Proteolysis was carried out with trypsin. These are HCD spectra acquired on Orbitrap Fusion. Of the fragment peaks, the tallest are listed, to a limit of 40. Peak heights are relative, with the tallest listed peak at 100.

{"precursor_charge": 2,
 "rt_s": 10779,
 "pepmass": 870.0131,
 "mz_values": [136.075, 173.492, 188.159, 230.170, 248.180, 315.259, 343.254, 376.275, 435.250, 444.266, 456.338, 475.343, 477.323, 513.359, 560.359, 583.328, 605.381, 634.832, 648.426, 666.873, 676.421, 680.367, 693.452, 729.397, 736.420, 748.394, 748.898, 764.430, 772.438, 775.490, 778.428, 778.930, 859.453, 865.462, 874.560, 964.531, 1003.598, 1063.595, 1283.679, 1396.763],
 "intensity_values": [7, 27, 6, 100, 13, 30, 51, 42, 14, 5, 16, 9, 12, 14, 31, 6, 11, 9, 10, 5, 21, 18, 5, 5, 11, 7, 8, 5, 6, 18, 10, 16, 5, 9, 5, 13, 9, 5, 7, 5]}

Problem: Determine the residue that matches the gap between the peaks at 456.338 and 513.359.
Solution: Gap 57.021: glycine (G), residue mass 57.021.

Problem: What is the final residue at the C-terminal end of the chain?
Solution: K, that is, lysine.

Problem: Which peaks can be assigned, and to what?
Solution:
  376.275 y1 +K(+229.16)
  477.323 y2 +T
  605.381 y3 +Q
  736.420 y4 +M
  865.462 y5 +E
  964.531 y6 +V
  1063.595 y7 +V
  1283.679 y9 +GY
  1396.763 y10 +I
  343.254 b1 +(+229.16)-I
  456.338 b2 +I
  513.359 b3 +G
  676.421 b4 +Y
  775.490 b5 +V
  874.560 b6 +V
  1003.598 b7 +E
  315.259 a1
  648.426 a4
  136.075 immonium Y
  230.170 tag ion

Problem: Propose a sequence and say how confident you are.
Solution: {"(+229.16)-IIGYVVEMQTK(+229.16)": "99%"}

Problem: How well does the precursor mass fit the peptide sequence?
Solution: By calculation the m/z is 870.0125, which means an error of +0.7 ppm.

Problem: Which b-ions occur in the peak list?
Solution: b1, b2, b3, b4, b5, b6 and b7.

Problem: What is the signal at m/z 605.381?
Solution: The ion at m/z 605.381 is y3, corresponding to the last 3 residues (QTK), charge 1+.

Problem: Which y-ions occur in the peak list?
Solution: y1, y2, y3, y4, y5, y6, y7, y9 and y10.